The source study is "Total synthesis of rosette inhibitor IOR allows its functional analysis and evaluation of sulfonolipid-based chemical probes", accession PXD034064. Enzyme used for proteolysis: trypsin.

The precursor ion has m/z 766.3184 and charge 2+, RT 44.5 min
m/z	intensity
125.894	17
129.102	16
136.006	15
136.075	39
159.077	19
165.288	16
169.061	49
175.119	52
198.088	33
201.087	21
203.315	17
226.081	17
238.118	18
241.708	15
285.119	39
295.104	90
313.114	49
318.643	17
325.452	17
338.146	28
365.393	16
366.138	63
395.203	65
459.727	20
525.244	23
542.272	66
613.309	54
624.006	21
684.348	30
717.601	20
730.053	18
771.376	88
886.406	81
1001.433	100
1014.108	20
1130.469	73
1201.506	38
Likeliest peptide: EGGSAEDDSAAFGYR
Conf.: near certain
PTMs: none
Molecular formula: C63H90N18O27
Intensity explained: 63%
Bond coverage: 10 of 14
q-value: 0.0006
Precursor neutral mass: 1530.622 Da
What each peak is: 1001.433: y9, 771.376: y7, 886.406: y8, 1130.469: y10, 542.272: y4, 395.203: y3, 613.309: y5, 175.119: y1, 313.114: b4-H2O, 169.061: b2-H2O, 136.075: Imm-Y, 1201.506: y11, 684.348: y6, 525.244: y4-NH3, 201.087: internal AE, 159.077: a2, 226.081: b3-H2O